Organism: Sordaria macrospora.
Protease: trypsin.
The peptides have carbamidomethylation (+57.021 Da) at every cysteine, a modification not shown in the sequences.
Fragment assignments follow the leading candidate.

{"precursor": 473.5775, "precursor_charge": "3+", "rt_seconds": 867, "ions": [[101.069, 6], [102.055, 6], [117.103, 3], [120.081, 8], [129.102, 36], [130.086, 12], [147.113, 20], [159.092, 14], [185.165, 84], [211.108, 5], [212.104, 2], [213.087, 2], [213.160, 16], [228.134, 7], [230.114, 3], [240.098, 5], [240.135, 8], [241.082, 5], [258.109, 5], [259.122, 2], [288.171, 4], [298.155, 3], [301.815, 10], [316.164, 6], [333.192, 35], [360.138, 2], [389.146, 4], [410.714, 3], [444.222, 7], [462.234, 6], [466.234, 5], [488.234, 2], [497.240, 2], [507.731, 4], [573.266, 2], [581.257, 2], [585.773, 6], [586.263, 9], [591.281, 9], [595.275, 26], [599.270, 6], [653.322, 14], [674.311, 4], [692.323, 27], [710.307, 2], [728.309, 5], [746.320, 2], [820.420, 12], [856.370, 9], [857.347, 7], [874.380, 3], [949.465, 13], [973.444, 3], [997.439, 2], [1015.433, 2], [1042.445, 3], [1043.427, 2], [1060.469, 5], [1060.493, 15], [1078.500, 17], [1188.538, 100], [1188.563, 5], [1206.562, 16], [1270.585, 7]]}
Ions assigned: 185.165 [a2], 129.102 [y1-H2O], 333.192 [y2], 692.323 [y5], 595.275 [y9-NH3^2+], 147.113 [y1], 1078.500 [y8], 1206.562 [y9], 213.160 [b2], 1060.493 [y8-H2O], 653.322 [y10^2+], 159.092 [Imm-W], 949.465 [y7], 130.086 [y1-NH3], 820.420 [y6], 591.281 [y4], 228.134 [int. VQ], 444.222 [y3-H2O], 316.164 [y2-NH3], 462.234 [y3], 102.055 [Imm-E], 240.098 [int. QE-H2O], 258.109 [int. QE], 466.234 [y7-H2O^2+], 1188.563 [y9-H2O], 674.311 [y5-H2O], 230.114 [int. QE-CO], 410.714 [y6^2+], 360.138 [int. TEE], 573.266 [y4-H2O], 488.234 [int. EEKT]
What it could be:
  LVQEEKTEEWK (confidence 99%)
Theoretical neutral mass: 1417.7089 Da
Bond coverage: 10 of 10
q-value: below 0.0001
Observed mass: 1417.711 Da
Residues the ladder does not order: none